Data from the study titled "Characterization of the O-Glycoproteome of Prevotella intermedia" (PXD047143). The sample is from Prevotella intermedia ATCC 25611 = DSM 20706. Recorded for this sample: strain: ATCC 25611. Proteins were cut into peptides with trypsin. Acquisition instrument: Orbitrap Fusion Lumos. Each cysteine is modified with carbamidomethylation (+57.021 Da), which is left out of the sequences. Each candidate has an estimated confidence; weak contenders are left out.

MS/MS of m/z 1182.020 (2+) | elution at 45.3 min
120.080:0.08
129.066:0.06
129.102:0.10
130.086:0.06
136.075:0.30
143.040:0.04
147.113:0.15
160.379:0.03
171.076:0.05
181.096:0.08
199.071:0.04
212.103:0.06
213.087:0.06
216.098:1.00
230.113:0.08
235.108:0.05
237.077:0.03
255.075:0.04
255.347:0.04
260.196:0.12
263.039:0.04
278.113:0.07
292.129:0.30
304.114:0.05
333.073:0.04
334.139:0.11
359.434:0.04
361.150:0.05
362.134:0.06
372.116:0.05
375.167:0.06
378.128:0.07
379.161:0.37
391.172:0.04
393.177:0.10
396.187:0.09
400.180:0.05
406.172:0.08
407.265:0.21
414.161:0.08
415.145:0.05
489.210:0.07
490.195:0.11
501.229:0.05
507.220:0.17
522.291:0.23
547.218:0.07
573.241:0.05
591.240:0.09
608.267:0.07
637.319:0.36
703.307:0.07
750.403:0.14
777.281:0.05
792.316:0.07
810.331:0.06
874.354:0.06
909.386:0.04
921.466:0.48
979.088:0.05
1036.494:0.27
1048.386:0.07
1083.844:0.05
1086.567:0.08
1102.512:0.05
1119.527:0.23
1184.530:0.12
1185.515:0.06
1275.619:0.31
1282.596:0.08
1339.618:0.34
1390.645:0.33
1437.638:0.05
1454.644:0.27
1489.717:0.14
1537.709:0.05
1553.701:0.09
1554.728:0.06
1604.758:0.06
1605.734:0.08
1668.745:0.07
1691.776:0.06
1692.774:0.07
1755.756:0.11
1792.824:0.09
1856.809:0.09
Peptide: TNYQTSDVDGVM[+15.9949]DGNIDDFIK, probability 0.99
Formula: C99H151N25O40S
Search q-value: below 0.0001
Protein match: Peptide chain release factor 2 (prfB, A0A0S3UK89)
Position in protein: 341-361
Organism: Prevotella intermedia
Order not fixed by the main ion series: T1-N2, V11-M12, G14-N15
Peak assignments:
147.113: y1+
260.196: y2+
407.265: y3+
522.291: y4+
637.319: y5+
750.403: y6+
921.466: y8+
1036.494: y9+
1282.596: y11+
1339.618: y12+
1454.644: y13+
1553.701: y14+
1668.745: y15+
1856.809: y17+
216.098: b2+
379.161: b3+
507.220: b4+
608.267: b5+
810.331: b7+
909.386: b8+
129.102: y1-H2O+
130.086: y1-NH3+
1119.527: y10-CH4SO+
1275.619: y12-CH4SO+
1390.645: y13-CH4SO+
1489.717: y14-CH4SO+
1691.776: y16-CH4SO+
1792.824: y17-CH4SO+
199.071: b2-NH3+
361.150: b3-H2O+
362.134: b3-NH3+
489.210: b4-H2O+
490.195: b4-NH3+
591.240: b5-NH3+
792.316: b7-H2O+
212.103: internal QT-H2O
230.113: internal QT
278.113: internal NY
292.129: internal YQ
304.114: internal TSD
375.167: internal YQT-H2O
378.128: internal DDF
393.177: internal YQT
400.180: internal DGNI
406.172: internal NYQ
120.080: Imm-F
136.075: Imm-Y
1692.774: y16-CH4SO+ 13C